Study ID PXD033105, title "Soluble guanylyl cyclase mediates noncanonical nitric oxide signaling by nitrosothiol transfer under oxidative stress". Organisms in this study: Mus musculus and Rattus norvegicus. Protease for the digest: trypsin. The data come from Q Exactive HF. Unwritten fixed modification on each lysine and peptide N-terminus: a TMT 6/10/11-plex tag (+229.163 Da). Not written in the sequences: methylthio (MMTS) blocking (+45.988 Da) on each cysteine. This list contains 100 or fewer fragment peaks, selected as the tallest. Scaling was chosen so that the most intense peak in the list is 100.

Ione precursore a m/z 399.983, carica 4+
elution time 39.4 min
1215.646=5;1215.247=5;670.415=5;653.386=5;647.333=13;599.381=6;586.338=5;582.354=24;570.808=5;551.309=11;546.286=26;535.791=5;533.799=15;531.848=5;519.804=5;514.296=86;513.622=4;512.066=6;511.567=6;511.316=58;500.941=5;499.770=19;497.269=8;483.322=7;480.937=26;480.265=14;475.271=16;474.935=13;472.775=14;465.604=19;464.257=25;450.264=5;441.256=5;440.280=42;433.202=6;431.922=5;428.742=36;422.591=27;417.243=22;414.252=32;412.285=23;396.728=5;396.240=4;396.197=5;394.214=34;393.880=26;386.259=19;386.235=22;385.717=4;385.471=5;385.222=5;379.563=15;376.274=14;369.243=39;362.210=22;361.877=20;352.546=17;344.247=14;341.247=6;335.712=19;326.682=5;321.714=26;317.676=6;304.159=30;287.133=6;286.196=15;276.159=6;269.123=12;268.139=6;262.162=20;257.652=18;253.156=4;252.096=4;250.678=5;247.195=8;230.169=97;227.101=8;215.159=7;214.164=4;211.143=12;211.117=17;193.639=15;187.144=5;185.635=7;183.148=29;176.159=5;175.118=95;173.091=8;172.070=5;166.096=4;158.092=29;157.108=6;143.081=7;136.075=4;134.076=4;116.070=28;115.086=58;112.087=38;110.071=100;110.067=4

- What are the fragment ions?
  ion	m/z
imm. R-NH3	112.087
y1-H2O	157.108
y1-NH3	158.092
y1	175.118
b1++	193.639
whole tag	230.169
y4++	257.652
y2-NH3	287.133
y2	304.159
b5++	335.712
b9+++	361.877
y6-H2O++	362.210
y3	417.243
b7++	428.742
b11+++	431.922
b2-NH3	440.280
b8++	464.257
b12+++	474.935
b12+++ isotope	475.271
y4-NH3	497.269
y9++	499.770
b3-NH3	511.316
y4	514.296
b9-NH3++	533.799
y11++	570.808
b4-NH3	582.354
b4	599.381
b5-NH3	653.386
b5	670.415

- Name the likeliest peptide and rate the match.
  1. RAAAAEGARPLER (high, 99%)